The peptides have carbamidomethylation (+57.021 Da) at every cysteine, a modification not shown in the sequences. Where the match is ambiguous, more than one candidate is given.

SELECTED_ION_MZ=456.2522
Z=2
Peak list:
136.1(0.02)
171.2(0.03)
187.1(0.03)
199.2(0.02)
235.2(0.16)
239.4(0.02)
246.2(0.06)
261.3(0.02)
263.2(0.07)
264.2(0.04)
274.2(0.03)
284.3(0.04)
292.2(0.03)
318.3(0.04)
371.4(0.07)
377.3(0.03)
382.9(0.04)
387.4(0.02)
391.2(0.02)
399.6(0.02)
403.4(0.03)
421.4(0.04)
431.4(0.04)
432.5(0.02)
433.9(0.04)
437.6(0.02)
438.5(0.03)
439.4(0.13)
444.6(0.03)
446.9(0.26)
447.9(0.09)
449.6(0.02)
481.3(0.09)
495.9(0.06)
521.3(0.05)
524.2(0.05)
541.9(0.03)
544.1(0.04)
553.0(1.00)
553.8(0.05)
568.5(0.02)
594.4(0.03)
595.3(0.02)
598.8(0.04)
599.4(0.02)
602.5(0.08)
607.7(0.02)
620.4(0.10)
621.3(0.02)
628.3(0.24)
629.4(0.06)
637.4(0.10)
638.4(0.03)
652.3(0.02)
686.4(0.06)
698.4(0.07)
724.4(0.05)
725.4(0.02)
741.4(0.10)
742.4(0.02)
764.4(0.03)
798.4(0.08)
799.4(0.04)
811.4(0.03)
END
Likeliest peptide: LGIFYGNK (99%)
Mods: none
Theoretical neutral mass: 910.4913 Da
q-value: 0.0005
Order taken from the database: N7-K8
Marked peaks: 136.1 = Imm-Y; 171.2 = b2; 261.3 = y2; 284.3 = b3; 318.3 = y3; 431.4 = b4; 446.9 = prec-18^2+; 481.3 = y4; 594.4 = b5; 628.3 = y5; 629.4 = y5 isotope; 724.4 = y6-17; 725.4 = y6-17 isotope; 741.4 = y6; 742.4 = y6 isotope; 798.4 = y7; 799.4 = y7 isotope

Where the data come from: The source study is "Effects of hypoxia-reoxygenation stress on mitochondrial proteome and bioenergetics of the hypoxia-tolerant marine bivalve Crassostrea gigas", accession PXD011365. organism=Magallana gigas. The sample: material: gill mitochondria; extract: phosphoprotein-enriched mitochondrial proteins. The protein sample was treated with trypsin for digestion. Fragment tolerance: 0.5 m/z.